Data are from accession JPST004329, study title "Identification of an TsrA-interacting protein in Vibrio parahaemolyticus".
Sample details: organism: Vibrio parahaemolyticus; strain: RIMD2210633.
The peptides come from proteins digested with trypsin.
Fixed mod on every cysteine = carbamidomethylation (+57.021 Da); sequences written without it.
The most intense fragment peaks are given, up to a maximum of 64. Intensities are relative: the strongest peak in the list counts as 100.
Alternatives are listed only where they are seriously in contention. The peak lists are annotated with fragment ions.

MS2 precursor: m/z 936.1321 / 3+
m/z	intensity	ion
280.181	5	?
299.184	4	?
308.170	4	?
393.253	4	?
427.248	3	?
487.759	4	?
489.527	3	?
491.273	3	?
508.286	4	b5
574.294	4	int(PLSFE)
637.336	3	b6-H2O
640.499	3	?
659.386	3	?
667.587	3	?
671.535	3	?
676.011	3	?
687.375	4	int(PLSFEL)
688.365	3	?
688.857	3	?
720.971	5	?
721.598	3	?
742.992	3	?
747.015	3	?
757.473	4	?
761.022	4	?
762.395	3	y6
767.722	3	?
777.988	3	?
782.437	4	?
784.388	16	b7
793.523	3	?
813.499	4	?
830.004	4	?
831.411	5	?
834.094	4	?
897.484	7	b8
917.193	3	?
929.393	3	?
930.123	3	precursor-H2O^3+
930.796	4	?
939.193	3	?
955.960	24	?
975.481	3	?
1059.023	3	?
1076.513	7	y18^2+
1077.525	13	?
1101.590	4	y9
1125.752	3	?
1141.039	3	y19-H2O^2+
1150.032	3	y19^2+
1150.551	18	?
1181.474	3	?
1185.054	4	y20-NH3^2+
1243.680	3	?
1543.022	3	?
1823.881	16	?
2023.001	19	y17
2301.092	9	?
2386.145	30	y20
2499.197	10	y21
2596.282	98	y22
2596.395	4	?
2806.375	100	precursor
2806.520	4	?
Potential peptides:
  [Gln->pyro-Glu]-QVPLSFELSYDSNEIKPNHTYSVR, fairly high
Calculated mass: 2805.3610 Da
Share of listed intensity explained: 59%
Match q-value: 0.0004
Observed mass: 2805.374 Da